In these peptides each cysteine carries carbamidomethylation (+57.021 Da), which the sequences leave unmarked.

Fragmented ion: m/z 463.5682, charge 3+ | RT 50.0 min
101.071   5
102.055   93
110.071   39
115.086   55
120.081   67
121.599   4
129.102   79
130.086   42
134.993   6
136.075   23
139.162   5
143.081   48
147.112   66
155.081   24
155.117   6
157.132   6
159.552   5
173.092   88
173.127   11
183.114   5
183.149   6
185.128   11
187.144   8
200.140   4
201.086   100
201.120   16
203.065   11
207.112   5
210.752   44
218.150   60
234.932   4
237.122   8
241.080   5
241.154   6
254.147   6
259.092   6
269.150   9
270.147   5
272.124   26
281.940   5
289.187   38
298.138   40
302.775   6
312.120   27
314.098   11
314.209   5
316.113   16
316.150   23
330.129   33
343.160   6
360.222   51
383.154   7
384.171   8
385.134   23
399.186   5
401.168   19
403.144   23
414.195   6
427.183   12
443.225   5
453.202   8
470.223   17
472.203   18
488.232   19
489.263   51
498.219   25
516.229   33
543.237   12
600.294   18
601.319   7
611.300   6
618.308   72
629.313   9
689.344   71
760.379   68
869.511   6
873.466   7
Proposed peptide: AEDSLLAAEEAAAK (confident)
Modified residues: none; Elemental formula: C58H97N15O24; Theoretical neutral mass: 1387.6831 Da; Error: -0.2 ppm; From protein: Isoform 6 of Tropomyosin alpha-1 chain (TPM1, P09493-6); Species: Homo sapiens; Neutral mass: 1387.683 Da; Order not fixed by the main ion series: A1-E2
Matched peaks: b2 (201.086), E immonium (102.055), a2 (173.092), y1-H2O (129.102), y6 (618.308), y7 (689.344), y8 (760.379), y1 (147.112), y2 (218.150), internal AA-CO (115.086), y4 (360.222), y5 (489.263), internal AA (143.081), y1-NH3 (130.086), internal DSL-H2O (298.138), y3 (289.187), internal AEE (330.129), b5 (516.229), internal AEE-H2O (312.120), internal AAE (272.124), b5-H2O (498.219), b4-H2O (385.134), internal DSL (316.150), b4 (403.144), internal AAEE (401.168), a5 (488.232), y6-H2O (600.294), b3 (316.113), y2-NH3 (201.120), internal LA (185.128), internal DS (203.065), b6 (629.313), y9 (873.466), a6 (601.319), internal LA-CO (157.132), b6-H2O (611.300), internal EE (259.092), internal EAAA (343.160), internal EE-H2O (241.080), internal SLL (314.209), y2-H2O (200.140)

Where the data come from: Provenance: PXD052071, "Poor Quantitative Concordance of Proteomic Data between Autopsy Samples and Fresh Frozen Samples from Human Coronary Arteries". The origin of the sample is Homo sapiens. The sample: material: left anterior descending coronary artery, proximal segment. Protein digestion was performed with trypsin. MS2 spectra: HCD, acquired on Q Exactive HF.